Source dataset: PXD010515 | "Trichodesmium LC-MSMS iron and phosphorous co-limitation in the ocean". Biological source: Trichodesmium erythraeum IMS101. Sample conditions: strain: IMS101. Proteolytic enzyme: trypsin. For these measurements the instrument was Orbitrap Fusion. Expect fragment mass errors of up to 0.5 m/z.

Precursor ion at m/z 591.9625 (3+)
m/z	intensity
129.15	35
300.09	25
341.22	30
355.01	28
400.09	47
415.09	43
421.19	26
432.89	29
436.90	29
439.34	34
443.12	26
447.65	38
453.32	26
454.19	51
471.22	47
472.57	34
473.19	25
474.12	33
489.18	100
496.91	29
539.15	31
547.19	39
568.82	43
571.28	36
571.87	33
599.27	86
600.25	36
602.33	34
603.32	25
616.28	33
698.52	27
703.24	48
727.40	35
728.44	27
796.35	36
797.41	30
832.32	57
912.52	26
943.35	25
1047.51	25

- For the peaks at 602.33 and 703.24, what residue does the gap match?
  The observed gap, 100.91, agrees with the residue mass of threonine (T), 101.05.

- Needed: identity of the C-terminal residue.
  Lysine, symbol K.

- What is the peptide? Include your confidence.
  RNEAQQSQETIDNLK (confidence 99%)

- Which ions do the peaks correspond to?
  489.18 -> y4 | 602.33 -> y5 | 703.24 -> y6 | 832.32 -> y7 | 1047.51 -> y9 | 400.09 -> b3 | 471.22 -> b4 | 599.27 -> b5 | 300.09 -> b5 2+ | 727.40 -> b6 | 943.35 -> y8-NH3 | 454.19 -> b4-NH3 | 443.12 -> a4 | 129.15 -> a1 or y1-H2O | 600.25 -> b5 13C

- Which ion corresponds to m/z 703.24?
  The annotation at m/z 703.24 is y6, which stands for the last 6 residues (TIDNLK), charge 1+.